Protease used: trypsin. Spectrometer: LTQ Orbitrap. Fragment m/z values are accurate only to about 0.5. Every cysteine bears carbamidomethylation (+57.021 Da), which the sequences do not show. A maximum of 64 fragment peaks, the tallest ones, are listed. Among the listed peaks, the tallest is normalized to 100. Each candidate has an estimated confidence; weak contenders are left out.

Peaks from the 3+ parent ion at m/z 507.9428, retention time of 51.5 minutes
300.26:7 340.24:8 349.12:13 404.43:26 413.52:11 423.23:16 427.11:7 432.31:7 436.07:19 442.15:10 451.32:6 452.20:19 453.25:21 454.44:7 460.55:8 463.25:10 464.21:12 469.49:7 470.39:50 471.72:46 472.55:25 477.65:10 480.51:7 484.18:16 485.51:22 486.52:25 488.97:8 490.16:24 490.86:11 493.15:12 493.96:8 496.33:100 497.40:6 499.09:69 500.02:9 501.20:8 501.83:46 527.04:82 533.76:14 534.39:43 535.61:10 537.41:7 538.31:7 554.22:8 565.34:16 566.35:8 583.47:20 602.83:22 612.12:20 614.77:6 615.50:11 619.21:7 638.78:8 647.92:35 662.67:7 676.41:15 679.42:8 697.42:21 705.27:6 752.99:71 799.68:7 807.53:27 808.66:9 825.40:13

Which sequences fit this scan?
QVEILNQYPHFK(+6)
Match confidence: very strong, 99%

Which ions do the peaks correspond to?
527.04: y8++, 470.39: y7++ or b4, 534.39: y4, 647.92: y10++, 807.53: b7-H2O, 697.42: y5 or b6, 583.47: b5 or y9++, 612.12: b10++, 825.40: y6 or b7, 413.52: y6++ or b7++, 808.66: b7-H2O isotope, 679.42: y5-H2O or b6-H2O, 300.26: y2

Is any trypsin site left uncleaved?
No, none.

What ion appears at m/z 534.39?
You are looking at y4 at m/z 534.39, which corresponds to the last 4 residues (PHFK), charge 1+.

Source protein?
Epoxide hydrolase 1 (Ephx1, Q9D379), residues 106 to 117.

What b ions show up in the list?
b10.